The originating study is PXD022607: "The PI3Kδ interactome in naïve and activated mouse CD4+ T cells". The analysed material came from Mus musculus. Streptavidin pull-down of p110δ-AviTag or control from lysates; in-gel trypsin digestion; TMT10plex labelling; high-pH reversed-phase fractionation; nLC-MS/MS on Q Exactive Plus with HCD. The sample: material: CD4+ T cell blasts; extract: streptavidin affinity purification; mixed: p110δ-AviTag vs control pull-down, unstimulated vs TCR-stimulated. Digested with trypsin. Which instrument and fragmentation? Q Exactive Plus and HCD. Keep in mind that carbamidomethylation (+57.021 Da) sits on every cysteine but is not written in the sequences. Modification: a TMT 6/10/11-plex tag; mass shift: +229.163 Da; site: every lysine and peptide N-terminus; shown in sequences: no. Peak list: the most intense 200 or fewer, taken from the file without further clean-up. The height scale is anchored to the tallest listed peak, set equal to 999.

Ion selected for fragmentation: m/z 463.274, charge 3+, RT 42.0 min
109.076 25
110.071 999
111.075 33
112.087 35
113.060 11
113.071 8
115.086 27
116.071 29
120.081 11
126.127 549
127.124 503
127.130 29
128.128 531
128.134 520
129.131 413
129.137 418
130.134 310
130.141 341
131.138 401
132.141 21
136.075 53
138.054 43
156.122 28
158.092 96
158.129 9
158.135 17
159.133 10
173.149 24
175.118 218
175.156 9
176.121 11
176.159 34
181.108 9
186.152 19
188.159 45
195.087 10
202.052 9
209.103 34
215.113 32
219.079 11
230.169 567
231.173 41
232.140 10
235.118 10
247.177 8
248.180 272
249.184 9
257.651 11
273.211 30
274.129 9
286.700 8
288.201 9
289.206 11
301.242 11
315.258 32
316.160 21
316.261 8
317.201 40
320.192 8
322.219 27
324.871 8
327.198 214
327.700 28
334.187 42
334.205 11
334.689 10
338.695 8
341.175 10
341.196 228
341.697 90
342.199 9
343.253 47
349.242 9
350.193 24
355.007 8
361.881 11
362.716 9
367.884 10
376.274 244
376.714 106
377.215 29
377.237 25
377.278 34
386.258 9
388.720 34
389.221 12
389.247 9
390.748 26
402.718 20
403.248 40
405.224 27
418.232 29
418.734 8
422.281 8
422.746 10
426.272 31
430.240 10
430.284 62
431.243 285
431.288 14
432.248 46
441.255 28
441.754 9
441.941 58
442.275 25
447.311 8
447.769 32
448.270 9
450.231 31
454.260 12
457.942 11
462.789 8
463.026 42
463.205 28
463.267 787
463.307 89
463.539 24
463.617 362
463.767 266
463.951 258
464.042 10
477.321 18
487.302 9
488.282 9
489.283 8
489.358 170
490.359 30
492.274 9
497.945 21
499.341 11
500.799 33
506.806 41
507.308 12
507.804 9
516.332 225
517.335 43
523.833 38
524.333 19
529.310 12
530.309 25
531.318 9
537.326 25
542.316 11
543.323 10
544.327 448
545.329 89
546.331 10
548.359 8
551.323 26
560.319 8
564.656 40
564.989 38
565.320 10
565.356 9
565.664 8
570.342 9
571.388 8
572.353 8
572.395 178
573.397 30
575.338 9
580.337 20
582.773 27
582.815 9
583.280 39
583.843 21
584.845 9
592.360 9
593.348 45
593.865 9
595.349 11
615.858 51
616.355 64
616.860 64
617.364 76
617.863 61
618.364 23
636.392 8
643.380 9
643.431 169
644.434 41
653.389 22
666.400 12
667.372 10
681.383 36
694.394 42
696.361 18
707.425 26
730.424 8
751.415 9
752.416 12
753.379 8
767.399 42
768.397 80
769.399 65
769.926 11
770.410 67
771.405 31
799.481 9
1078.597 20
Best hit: SNLHAM(ox)IK (99%)
Chemical formula: C55[13C]8H108N14[15N]2O16S
Monoisotopic mass: 1386.8059 Da
Matched intensity: 61%
Protein match: Pre-mRNA-processing factor 40 homolog A (Prpf40a, Q9R1C7)
Residues whose order the peaks leave open: none
Ions assigned:
376.274 y1 +K
489.358 y2 +I
636.392 y3 +M(ox)
707.425 y4 +A
422.746 y5²⁺ +H
317.201 b1 +S
431.243 b2 +N
544.327 b3 +L
681.383 b4 +H
341.196 b4²⁺
752.416 b5 +A
376.714 b5²⁺
450.231 b6²⁺ +M(ox)
572.395 y3-CH4SO
643.431 y4-CH4SO
390.748 y5-CH4SO²⁺
289.206 a1
403.248 a2
516.332 a3
653.389 a4
441.941 prec-CH4SO³⁺
181.108 internal-HA-CO
209.103 internal-HA
219.079 internal-AM(ox)
110.071 H immonium
230.169 tag ion
126.127 reporter ion
127.124 reporter ion
127.130 reporter ion
128.128 reporter ion
128.134 reporter ion
129.131 reporter ion
129.137 reporter ion
130.134 reporter ion
130.141 reporter ion
131.138 reporter ion
111.075 H immonium 13C
132.141 reporter ion 13C
231.173 tag ion 13C
341.697 b4²⁺ 13C
342.199 b4²⁺ 13C2
377.215 b5²⁺ 13C
432.248 b2 13C
442.275 prec-CH4SO³⁺ 13C
490.359 y2 13C
517.335 a3 13C
545.329 b3 13C
546.331 b3 13C2
573.397 y3-CH4SO 13C
644.434 y4-CH4SO 13C